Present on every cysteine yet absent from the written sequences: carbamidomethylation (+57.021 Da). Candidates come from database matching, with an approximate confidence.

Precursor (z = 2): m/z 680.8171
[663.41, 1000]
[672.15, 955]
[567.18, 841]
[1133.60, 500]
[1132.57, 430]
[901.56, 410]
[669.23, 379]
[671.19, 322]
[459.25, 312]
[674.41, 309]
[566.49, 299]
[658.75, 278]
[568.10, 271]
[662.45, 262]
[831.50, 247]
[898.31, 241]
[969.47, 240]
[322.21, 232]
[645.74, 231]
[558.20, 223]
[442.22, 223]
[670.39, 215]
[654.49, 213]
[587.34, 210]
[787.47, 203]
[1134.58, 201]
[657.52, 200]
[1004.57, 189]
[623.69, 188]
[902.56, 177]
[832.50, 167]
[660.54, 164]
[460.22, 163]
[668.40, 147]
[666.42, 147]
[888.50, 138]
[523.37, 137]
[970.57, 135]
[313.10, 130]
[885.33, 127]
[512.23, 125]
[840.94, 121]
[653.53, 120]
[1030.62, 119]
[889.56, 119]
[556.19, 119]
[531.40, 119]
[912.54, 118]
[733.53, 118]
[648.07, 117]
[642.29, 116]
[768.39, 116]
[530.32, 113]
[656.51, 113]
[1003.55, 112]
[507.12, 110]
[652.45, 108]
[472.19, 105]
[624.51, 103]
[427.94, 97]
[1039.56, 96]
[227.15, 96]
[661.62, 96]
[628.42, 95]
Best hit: [+27.9949]-SNTENLSQHFR, 80% or S[+27.9949]NTENLSQHFR, 10%
From protein: LIM domain and actin-binding protein 1 (LIMA1, Q9UHB6)
Residues: 55-65
Peak annotations (first sequence):
m/z 313.10: b3-H2O+
m/z 322.21: y2+
m/z 442.22: b4-H2O+ or y3-NH3+
m/z 459.25: y3+
m/z 460.22: b4+
m/z 556.19: b5-H2O+
m/z 566.49: y9++
m/z 587.34: y4+
m/z 669.23: b6-H2O+
m/z 670.39: b6-H2O+ isotope
m/z 672.15: precursor-H2O++
m/z 674.41: y5+
m/z 787.47: y6+
m/z 901.56: y7+
m/z 902.56: y7+ isotope
m/z 1030.62: y8+
m/z 1039.56: b9+

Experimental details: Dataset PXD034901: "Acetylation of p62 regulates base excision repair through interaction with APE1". Sample origin: Homo sapiens. Cleavage enzyme: trypsin. The measurements used LTQ Orbitrap Elite as the mass spectrometer and CID for fragmentation. The fragment scans are low resolution (about ±0.5 m/z).